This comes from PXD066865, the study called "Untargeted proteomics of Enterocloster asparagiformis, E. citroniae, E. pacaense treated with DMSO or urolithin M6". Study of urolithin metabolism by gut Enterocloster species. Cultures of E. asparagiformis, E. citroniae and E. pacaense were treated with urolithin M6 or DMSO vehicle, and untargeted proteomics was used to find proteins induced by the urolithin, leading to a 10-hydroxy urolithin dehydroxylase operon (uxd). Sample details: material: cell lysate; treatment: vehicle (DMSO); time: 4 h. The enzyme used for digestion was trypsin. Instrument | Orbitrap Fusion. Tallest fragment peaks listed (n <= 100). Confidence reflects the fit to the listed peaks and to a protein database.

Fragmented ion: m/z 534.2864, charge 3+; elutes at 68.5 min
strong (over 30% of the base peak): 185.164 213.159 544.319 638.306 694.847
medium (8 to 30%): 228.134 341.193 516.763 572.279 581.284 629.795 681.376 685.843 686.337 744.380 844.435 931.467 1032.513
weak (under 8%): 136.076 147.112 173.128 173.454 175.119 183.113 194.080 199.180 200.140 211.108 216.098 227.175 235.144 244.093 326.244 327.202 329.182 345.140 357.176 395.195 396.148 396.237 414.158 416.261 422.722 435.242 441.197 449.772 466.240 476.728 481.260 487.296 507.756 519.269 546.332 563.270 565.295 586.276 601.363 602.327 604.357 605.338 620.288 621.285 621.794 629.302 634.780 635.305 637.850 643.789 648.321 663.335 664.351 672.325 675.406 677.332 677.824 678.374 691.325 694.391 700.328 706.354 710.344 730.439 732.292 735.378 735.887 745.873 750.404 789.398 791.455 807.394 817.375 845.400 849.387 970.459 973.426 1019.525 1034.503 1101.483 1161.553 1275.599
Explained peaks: 175.119 = y1, 416.261 = y4, 487.296 = y5, 544.319 = y6, 681.376 = y7, 341.193 = y7²⁺, 844.435 = y8, 422.722 = y8²⁺, 931.467 = y9, 466.240 = y9²⁺, 1032.513 = y10, 516.763 = y10²⁺, 1161.553 = y11, 581.284 = y11²⁺, 1275.599 = y12, 638.306 = y12²⁺, 694.847 = y13²⁺, 744.380 = y14²⁺, 213.159 = b2, 326.244 = b3, 664.351 = y7-NH3, 507.756 = y10-H2O²⁺, 572.279 = y11-H2O²⁺, 629.302 = y12-H2O²⁺, 629.795 = y12-NH3²⁺, 685.843 = y13-H2O²⁺, 686.337 = y13-NH3²⁺, 735.378 = y14-H2O²⁺, 648.321 = b13-H2O²⁺, 185.164 = a2, 200.140 = int LN-CO, 216.098 = int NE-CO, 228.134 = int LN, 244.093 = int NE, 327.202 = int VLN, 345.140 = int NET, 357.176 = int LNE, 136.076 = Imm-Y
Candidate peptides:
1. IVLNETSYHGAGAIR - 0.99
Formula: C70H113N21O22
Mass error: +0.3 ppm
Backbone bonds with an ion: 12 of 14
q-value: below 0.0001
Protein's organism: Enterocloster citroniae
Stretches of unproven order: G12-I14